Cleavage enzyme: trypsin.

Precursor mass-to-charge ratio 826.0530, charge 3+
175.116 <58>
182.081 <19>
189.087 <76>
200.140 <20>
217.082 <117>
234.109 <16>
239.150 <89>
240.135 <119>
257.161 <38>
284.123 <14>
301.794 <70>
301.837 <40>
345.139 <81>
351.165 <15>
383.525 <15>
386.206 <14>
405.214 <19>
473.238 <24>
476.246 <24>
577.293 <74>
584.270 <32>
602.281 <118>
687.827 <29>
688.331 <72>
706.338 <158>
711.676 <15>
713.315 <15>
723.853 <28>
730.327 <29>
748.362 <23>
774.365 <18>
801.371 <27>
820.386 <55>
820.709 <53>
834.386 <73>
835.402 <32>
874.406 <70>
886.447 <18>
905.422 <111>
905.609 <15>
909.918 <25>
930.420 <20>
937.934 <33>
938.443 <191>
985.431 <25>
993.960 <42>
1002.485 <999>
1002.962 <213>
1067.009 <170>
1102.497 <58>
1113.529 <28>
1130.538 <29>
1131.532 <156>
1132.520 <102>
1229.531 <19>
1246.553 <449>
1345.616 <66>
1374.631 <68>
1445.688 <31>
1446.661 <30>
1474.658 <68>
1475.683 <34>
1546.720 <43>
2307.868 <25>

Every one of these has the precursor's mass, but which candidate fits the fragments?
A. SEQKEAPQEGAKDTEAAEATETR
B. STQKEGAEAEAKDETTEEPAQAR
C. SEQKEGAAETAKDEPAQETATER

C, that is, SEQKEGAAETAKDEPAQETATER.

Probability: 99%
Fragment ions: 175.116 is y1+, 189.087 is a2+, 200.140 is int AK, 217.082 is b2+, 257.161 is int QK, 345.139 is b3+, 405.214 is y3+, 473.238 is b4+, 476.246 is y4+, 577.293 is y5+, 584.270 is b5-H2O+, 602.281 is b5+, 687.827 is y12++, 688.331 is y6-H2O+, 706.338 is y6+, 713.315 is b7-NH3+, 730.327 is b7+, 801.371 is b8+, 820.386 is p-NH3+++, 834.386 is y7+, 905.422 is y8+, 930.420 is b9+, 937.934 is y18++, 993.960 is y19-NH3++, 1002.485 is y9+, 1102.497 is b11+, 1113.529 is y10-H2O+, 1130.538 is y21++, 1131.532 is y10+, 1229.531 is y11-NH3+, 1246.553 is y11+, 1345.616 is b13+, 1374.631 is y12+, 1445.688 is y13+, 1446.661 is a14+, 1474.658 is b14+, 1546.720 is y14+